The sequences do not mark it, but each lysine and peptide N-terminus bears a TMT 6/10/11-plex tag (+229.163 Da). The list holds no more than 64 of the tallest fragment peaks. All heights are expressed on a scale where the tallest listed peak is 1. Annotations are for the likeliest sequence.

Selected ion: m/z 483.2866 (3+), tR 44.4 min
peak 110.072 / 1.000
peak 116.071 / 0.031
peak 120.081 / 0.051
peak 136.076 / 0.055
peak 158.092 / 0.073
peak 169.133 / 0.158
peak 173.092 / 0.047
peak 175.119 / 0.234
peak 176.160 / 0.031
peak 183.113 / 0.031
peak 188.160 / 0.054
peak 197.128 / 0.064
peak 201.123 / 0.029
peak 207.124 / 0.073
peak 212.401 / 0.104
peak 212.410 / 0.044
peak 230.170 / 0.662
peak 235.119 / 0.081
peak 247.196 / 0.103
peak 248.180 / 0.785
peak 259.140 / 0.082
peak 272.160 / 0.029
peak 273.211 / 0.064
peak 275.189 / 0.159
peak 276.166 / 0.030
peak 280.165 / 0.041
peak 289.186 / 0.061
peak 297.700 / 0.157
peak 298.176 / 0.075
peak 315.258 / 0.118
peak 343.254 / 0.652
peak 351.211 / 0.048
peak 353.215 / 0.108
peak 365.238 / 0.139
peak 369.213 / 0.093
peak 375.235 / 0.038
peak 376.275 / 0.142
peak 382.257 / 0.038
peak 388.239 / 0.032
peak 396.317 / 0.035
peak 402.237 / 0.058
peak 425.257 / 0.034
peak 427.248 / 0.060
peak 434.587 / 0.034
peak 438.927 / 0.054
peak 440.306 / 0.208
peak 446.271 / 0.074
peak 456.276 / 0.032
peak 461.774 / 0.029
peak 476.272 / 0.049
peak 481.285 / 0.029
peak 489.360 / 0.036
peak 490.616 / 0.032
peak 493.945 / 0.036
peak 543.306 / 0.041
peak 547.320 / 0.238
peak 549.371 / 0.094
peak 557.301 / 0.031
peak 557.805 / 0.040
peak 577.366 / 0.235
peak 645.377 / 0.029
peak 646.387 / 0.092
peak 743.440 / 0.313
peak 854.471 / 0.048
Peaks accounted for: 175.119 [y1 +R] | 276.166 [y2 +T] | 375.235 [y3 +V] | 446.271 [y4 +A] | 547.320 [y5 +T] | 646.387 [y6 +V] | 743.440 [y7 +P] | 343.254 [b1 +L] | 440.306 [b2 +P] | 577.366 [b3 +H] | 289.186 [b3 2+] | 353.215 [b4 2+ +Q] | 158.092 [y1-NH3] | 259.140 [y2-NH3] | 854.471 [y8-NH3] | 427.248 [y8-H2O 2+] | 315.258 [a1] | 549.371 [a3] | 169.133 [PV-CO internal] | 173.092 [TA internal] | 183.113 [VT-H2O internal] | 197.128 [PV internal] | 201.123 [VT internal] | 207.124 [PH-CO internal] | 235.119 [PH internal] | 272.160 [VTA internal] | 280.165 [PVT-H2O internal] | 298.176 [PVT internal] | 369.213 [PVTA internal] | 110.072 [imm H] | 230.170 [cleaved tag]
Suggested sequence: LPHQPVTAVTR [secure]
Modified residues: only the fixed ones | Chemical formula: C62[13C]4H111N18[15N]O17 | Theoretical neutral mass: 1446.8510 Da | Error: -9.0 ppm | Bond coverage: 10 of 10 | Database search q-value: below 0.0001 | Source protein: Smoothelin like 2 (SMTNL2, A0A3Q2H2M7) | Position in protein: 193-203 | Measured neutral mass: 1446.838 Da | Stretches of unproven order: none

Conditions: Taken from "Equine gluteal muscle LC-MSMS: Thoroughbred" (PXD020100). Taxon: Equus caballus. Experimental condition: strain: Thoroughbred; material: gluteus medius muscle; mixed groups: 5 RER-susceptible and 5 control horses in one TMT11 multiplex. Enzyme used for proteolysis: trypsin. Data acquired on Q Exactive HF.